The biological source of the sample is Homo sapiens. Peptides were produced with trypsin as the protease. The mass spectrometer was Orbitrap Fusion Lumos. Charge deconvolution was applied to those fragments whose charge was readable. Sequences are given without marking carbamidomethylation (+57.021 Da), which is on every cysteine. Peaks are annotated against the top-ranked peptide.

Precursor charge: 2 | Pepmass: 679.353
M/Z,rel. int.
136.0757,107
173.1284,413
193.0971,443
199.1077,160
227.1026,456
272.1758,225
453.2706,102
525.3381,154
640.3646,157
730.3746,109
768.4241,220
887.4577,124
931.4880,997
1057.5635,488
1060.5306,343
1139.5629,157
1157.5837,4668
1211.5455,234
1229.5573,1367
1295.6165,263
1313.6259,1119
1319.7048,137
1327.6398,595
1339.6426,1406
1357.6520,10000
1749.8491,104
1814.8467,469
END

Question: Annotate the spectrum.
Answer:
525.34,y(4)+
640.36,y(5)+ +D
768.42,y(6)+ +Q
931.49,y(7)+ +Y
1060.53,y(8)+ +E
1157.58,y(9)+ +P
1139.56,y(9)-H2O+
173.13,a(2)+
136.08,imm Y

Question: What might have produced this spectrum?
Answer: SIPEYQDINLR(+10) - almost certain

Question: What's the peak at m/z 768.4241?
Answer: Peak at m/z 768.4241, assigned y(6)+: the last 6 residues (QDINLR), charge 1+.

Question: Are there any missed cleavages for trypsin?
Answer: The peptide contains none.